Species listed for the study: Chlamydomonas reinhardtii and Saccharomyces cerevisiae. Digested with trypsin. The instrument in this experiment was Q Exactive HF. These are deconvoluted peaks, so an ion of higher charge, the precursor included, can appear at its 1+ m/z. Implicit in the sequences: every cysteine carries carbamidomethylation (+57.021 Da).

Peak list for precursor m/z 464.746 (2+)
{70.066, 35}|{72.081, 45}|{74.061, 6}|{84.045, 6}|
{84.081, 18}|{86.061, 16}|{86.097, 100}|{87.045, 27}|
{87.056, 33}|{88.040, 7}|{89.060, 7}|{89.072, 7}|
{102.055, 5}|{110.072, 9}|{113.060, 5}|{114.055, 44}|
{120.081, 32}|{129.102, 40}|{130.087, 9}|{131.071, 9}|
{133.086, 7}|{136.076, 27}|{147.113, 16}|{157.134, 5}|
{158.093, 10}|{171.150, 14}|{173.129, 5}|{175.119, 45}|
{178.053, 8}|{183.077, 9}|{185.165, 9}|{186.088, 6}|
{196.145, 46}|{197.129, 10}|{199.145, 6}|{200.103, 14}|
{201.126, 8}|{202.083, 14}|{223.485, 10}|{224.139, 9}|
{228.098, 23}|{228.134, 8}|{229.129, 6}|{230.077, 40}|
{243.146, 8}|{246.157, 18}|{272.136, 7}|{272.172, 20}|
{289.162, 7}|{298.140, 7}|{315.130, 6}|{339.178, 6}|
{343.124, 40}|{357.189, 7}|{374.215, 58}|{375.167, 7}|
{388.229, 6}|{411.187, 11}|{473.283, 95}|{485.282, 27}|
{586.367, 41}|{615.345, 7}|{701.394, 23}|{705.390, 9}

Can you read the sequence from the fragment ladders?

Precursor m/z 464.746, charge 2+, neutral mass 927.477 Da.

From the C-terminus, the y series, with water plus one proton (19.018) as its origin:
y1 175.119: +156.101 = R
y2 246.157: +71.038 = A
y3 374.215: +128.058 = Q
y4 473.283: +99.068 = V
y5 586.367: +113.084 = L/I
y6 701.394: +115.027 = D
Remaining mass between the last y ion and MH+: 227.09 = residues left unassigned

b ladder, read from the N-terminal end, beginning with a proton (1.007):
b1 114.055: +113.048 = A with the terminal +42.01
b2 228.098: +114.043 = N
b3 343.124: +115.026 = D

Matched peptide: (ac)-ANDLVQAR. Calculated mass: 927.477 Da. Note that the steps do not separate L from I.

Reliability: 99%
Assignments:
ion	m/z
immonium V	72.081
immonium Q-NH3	84.045
a1	86.061
immonium L/I	86.097
immonium N	87.056
immonium D	88.040
b1	114.055
y1-NH3	158.093
y1	175.119
a2	200.103
int ND-CO	202.083
b2	228.098
int VQ	228.134
y2-NH3	229.129
int ND	230.077
y2	246.157
a3	315.130
b3	343.124
y3-NH3	357.189
y3	374.215
y4	473.283
y5	586.367
y6	701.394